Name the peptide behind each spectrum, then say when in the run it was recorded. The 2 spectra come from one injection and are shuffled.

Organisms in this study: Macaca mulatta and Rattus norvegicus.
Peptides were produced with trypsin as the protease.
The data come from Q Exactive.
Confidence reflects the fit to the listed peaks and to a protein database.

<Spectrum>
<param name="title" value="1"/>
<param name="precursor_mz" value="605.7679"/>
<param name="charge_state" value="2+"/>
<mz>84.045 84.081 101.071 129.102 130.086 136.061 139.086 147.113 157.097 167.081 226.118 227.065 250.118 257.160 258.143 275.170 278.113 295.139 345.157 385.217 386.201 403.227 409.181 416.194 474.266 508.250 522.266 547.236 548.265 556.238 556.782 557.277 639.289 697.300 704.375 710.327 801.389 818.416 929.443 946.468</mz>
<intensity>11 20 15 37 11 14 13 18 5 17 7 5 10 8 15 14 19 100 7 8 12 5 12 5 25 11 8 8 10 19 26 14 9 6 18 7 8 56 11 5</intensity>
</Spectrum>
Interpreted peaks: 84.045 -> Imm-Q-NH3, 84.081 -> Imm-K-NH3, 101.071 -> Imm-Q, 129.102 -> y1-H2O, 130.086 -> y1-NH3, 147.113 -> y1, 167.081 -> b2-H3PO4, 226.118 -> internal PQ, 257.160 -> y2-H2O, 258.143 -> y2-NH3, 275.170 -> y2, 295.139 -> b3-H3PO4, 345.157 -> internal NVM, 385.217 -> y3-H2O, 386.201 -> y3-NH3, 403.227 -> y3, 409.181 -> b4-H3PO4, 416.194 -> internal NVMA, 474.266 -> y4, 508.250 -> b5-H3PO4, 522.266 -> y9^2, 556.782 -> precursor-H3PO4^2, 639.289 -> b6-H3PO4, 704.375 -> y6, 710.327 -> b7-H3PO4, 801.389 -> y7-NH3, 818.416 -> y7, 929.443 -> y8-NH3, 946.468 -> y8
Ranking:
1) S[+79.9663]PQNVMAQQK (confidence 0.99)
Elution time: 38.8 minutes

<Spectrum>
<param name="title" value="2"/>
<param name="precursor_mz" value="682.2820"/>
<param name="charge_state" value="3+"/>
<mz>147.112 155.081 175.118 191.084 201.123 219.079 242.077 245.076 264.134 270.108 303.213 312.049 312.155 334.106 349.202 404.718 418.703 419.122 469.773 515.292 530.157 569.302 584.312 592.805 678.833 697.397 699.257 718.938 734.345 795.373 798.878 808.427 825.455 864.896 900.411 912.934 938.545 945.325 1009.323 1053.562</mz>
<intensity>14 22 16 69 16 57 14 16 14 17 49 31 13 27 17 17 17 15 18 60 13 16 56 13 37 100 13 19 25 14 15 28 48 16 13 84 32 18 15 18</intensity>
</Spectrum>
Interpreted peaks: 147.112 -> y1, 155.081 -> b2-CH4SO, 191.084 -> a2, 219.079 -> b2, 245.076 -> internal DE, 270.108 -> b3-CH4SO, 303.213 -> y2, 334.106 -> b3, 349.202 -> y6-H3PO4^2, 419.122 -> internal GDMD, 469.773 -> y8-H3PO4^2, 515.292 -> y4, 584.312 -> y5-H3PO4, 592.805 -> y10-H3PO4^2, 678.833 -> y12-H3PO4^2, 697.397 -> y6-H3PO4, 699.257 -> b7-CH4SO, 795.373 -> y6, 825.455 -> y7-H3PO4, 864.896 -> y15-H3PO4^2, 900.411 -> y16-H3PO4^2, 938.545 -> y8-H3PO4, 945.325 -> b9-CH4SO, 1009.323 -> b9, 1053.562 -> y9-H3PO4
Ranking:
1) M[+15.9949]ADEQGDMDLQIS[+79.9663]PDRK (confidence 0.99)
Elution time: 81.4 minutes